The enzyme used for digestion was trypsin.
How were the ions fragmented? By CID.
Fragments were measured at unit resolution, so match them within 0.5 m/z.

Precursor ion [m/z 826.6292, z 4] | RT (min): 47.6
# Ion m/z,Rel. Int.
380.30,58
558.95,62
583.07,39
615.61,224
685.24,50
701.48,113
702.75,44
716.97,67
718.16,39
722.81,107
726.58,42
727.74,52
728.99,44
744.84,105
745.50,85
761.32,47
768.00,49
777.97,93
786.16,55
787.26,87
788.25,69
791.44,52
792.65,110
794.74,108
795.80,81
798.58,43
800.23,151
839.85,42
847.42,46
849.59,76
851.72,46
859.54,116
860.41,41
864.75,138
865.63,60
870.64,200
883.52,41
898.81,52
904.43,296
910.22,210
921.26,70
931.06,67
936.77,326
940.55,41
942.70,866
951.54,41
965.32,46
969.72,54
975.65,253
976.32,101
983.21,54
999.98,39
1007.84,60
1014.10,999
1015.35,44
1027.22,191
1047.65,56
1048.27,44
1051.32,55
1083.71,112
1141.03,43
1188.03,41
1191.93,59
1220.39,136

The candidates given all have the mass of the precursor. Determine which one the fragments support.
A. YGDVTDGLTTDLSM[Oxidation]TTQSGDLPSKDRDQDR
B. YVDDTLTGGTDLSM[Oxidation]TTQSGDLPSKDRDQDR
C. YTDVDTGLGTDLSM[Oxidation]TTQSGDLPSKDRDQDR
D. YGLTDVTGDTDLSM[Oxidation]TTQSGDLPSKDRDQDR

Final answer: C, YTDVDTGLGTDLSM[Oxidation]TTQSGDLPSKDRDQDR. The b and y ion matches total 17 for A, 21 for B, 25 for C and 17 for D.

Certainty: 0.99
Identified fragments:
615.61,y10++
701.48,y12++ +GD
744.84,y13++ +S
859.54,y15++ +TQ
910.22,y16++ +T
1027.22,y18++ +SM[Oxidation]
1083.71,y19++ +L
722.81,y19+++
1141.03,y20++ +D
794.74,y21+++ +T
1220.39,y22++ +G
870.64,y24+++ +GL
942.70,y26+++ +DT
975.65,y27+++ +V
1014.10,y28+++ +D
380.30,b3+ +YTD
787.26,y6-NH3+
847.42,b8-H2O+
904.43,b9-H2O+ or y25+++